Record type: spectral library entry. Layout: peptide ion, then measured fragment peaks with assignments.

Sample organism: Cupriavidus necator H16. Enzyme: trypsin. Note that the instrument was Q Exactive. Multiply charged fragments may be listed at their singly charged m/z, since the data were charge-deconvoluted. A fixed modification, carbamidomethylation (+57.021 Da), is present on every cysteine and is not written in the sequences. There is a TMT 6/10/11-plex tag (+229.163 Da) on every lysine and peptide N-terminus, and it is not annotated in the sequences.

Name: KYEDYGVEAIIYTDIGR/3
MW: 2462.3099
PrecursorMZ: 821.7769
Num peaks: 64
110.072 4
112.088 4 immonium R-NH3
120.082 5
136.077 14 immonium Y
143.119 3
158.093 6 y1-NH3
167.094 5
173.151 4
175.120 24 y1
199.182 3
201.088 3 internal EA
201.125 3
215.115 5 y2-NH3
230.172 20 whole tag
232.142 5 y2
249.161 3
328.200 3 y3-NH3
345.226 53 y3
376.278 5
380.147 4 internal YTD
460.253 3 y4
497.284 3
559.436 5 a1
561.302 9 y5
587.431 8 b1
716.361 6
722.500 5 a2
724.364 26 y6
787.397 7
837.447 33 y7
840.445 8
851.543 6 a3
879.538 13 b3
897.552 4
922.581 9
950.533 18 y8
969.503 4
994.566 100 b4
1021.570 17 y9
1129.635 7 a5
1132.602 4 y10-H2O
1146.110 3
1150.613 18 y10
1157.629 17 b5
1186.656 4 a6
1214.650 77 b6
1249.679 3 y11
1285.722 24 a7
1306.703 10 y12
1313.709 4
1313.718 34 b7
1414.767 11 a8
1424.751 3 b8-H2O
1442.760 85 b8
1469.766 14 y13
1485.801 4 a9
1495.788 3 b9-H2O
1513.798 88 b9
1598.887 3 a10
1626.883 22 b10
1739.966 8 b11
2309.203 38
2445.312 6
2463.323 81 prec
Conf.: very high, 99%

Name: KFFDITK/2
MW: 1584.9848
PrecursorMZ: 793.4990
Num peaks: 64
101.072 1
102.056 2
110.072 4
112.088 1
120.082 6 immonium F
136.077 5
143.119 1
144.078 2
155.127 3
156.124 3
158.094 1
159.093 2
173.151 7
175.120 5
186.154 3
187.073 1
226.119 1
227.104 1
229.168 1
230.171 38 whole tag
259.091 1
287.196 1
315.261 2
331.219 5
343.256 3
376.277 13 y1
416.309 1
433.298 2
444.304 5
447.314 2
477.325 4 y2
544.369 4
559.435 2 a1
587.430 8 b1
590.410 9 y3
591.372 5
661.360 2
673.447 3
678.382 2
704.457 2
705.439 2 y4
706.502 1 a2
718.359 1
734.498 2 b2
841.477 1
842.476 2
852.505 2 y5
996.594 18 b4
999.569 4 y6
1030.707 1
1109.677 3 b5
1200.812 3
1210.724 2 b6
1228.735 2
1299.880 2
1338.692 1
1356.830 2
1413.860 2
1427.866 3
1430.875 36
1541.996 2
1567.836 2
1567.984 2
1585.997 100 prec
Conf.: very high, 99%

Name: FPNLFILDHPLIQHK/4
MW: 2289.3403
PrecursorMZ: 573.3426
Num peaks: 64
101.072 7 immonium Q
102.056 4
110.072 54 immonium H
112.088 4
120.082 100 immonium F
136.077 10
156.078 5
173.151 4
175.120 17
183.151 11 internal PL-CO
186.089 3
193.051 4
211.145 14 internal PL
212.104 6 internal PN
225.100 7 internal DH-CO
230.172 39 whole tag
233.166 9
235.120 8 internal HP
253.094 11 internal DH
294.672 5
312.197 4
330.195 5
348.168 3
349.246 7 a1
359.220 4
366.179 14 internal LDH
376.277 53 y1
377.241 55 b1
451.268 4
479.263 5 internal ILDH
513.337 45 y2
527.296 7
555.292 4
560.342 10 a3
571.395 8
576.317 6
588.337 81 b3
623.391 5
624.368 15 y3-NH3
641.395 18 y3
664.378 4
673.425 24 a4
684.479 4
689.398 5
701.420 61 b4
754.479 12 y4
820.493 7 a5
848.489 25 b5
867.563 7 y5
947.588 6 y6-NH3
964.618 75 y6
1083.666 19
1092.478 4
1101.677 15 y7
1163.551 5
1189.677 6 b8
1216.705 7 y8
1329.789 12 y9
1442.870 10 y10
1536.878 8 b11
1562.803 7
1589.941 4 y11
1672.805 5
1716.926 58
Conf.: very high, 99%